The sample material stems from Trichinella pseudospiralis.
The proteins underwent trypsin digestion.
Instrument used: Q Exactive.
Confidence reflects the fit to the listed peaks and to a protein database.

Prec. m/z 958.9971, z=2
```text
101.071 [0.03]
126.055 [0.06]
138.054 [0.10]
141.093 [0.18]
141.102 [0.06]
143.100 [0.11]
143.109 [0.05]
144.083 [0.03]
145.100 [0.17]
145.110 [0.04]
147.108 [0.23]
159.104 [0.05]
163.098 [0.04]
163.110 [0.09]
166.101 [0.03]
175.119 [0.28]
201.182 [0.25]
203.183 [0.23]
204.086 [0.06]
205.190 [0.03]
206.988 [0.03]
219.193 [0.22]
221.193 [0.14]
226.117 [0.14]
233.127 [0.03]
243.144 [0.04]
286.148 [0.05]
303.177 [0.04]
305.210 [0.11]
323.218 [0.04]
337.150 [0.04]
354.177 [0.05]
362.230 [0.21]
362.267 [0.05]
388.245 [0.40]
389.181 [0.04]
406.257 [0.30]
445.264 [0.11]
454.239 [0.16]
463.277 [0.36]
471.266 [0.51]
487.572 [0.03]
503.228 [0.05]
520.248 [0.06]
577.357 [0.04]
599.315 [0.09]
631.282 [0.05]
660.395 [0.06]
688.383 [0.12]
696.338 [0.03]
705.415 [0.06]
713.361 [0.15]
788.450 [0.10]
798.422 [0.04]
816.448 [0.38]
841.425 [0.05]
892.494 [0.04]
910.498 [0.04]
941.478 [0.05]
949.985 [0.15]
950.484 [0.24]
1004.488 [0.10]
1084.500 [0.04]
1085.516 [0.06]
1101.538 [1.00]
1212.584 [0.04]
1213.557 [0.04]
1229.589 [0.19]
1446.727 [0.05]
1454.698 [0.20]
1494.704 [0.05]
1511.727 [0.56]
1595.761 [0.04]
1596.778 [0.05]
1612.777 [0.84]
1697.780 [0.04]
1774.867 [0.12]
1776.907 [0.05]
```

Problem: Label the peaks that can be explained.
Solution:
175.119,y_1 +R
303.177,y_2 +Q
471.266,y_4 +PA
599.315,y_5 +Q
713.361,y_6 +N
841.425,y_7 +Q
1004.488,y_8 +Y
1101.538,y_9 +P
1229.589,y_10 +Q
1454.698,y_12 +PQ
1511.727,y_13 +G
406.257,b_1 +[+304.2054]-T
463.277,b_2 +G
688.383,b_4 +PQ
816.448,b_5 +Q
1446.727,b_10
286.148,y_2-NH3
454.239,y_4-NH3
696.338,y_6-NH3
1084.500,y_9-NH3
1212.584,y_10-NH3
1494.704,y_13-NH3
445.264,b_2-H2O
798.422,b_5-H2O
1596.778,b_12-H2O
660.395,a_4
788.450,a_5
949.985,precursor-H2O^2+
950.484,precursor-NH3^2+
226.117,internal PQ
354.177,internal PQQ
389.181,internal QPY
631.282,internal PYQNQ
101.071,Imm-Q
305.210,whole tag

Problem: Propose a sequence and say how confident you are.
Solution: [+304.2054]-TGPQQPYQNQPAQR, 99%

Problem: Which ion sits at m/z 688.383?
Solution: The ion at m/z 688.383 is b_4, corresponding to the first 4 residues (TGPQ), charge 1+.

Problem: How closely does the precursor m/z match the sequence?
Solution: Theory gives m/z 958.9976; the error is then -0.6 ppm.

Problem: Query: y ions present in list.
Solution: y1, y2, y4, y5, y6, y7, y8, y9, y10, y12 and y13.